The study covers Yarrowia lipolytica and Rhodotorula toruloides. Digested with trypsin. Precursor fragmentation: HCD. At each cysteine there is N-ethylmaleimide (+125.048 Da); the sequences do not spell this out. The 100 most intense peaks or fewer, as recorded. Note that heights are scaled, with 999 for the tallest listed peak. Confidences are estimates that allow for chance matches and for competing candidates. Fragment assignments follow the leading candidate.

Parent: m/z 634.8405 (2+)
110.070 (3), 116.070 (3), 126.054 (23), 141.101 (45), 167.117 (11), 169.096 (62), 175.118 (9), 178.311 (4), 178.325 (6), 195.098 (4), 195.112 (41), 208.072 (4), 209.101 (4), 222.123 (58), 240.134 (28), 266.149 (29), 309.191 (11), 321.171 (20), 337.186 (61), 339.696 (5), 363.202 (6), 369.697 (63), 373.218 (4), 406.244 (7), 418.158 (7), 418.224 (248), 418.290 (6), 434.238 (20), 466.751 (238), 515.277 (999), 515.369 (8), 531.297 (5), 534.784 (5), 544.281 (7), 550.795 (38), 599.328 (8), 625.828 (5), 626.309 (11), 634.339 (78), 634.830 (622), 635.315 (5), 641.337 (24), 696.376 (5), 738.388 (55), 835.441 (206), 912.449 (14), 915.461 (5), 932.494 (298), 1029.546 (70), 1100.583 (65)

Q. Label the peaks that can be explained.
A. 141.101 -> a2; 167.117 -> internal PP-CO; 169.096 -> b2; 175.118 -> y1; 195.112 -> internal PP; 222.123 -> b3-H2O; 240.134 -> b3; 266.149 -> internal PAP; 309.191 -> a4; 321.171 -> y6++; 337.186 -> b4; 363.202 -> internal PAPP; 369.697 -> y7++; 406.244 -> a5; 418.224 -> y8++; 434.238 -> b5; 466.751 -> y9++; 515.277 -> y10++; 531.297 -> b6; 544.281 -> y5; 550.795 -> y11++; 641.337 -> y6; 738.388 -> y7; 835.441 -> y8; 915.461 -> y9-NH3; 932.494 -> y9; 1029.546 -> y10; 1100.583 -> y11

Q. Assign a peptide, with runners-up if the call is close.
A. APAPPPPPPASNR (prob. 99%)

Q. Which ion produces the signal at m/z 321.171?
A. Ion: y6++. m/z: 321.171. Corresponds to the last 6 residues (PPASNR), charge 2+.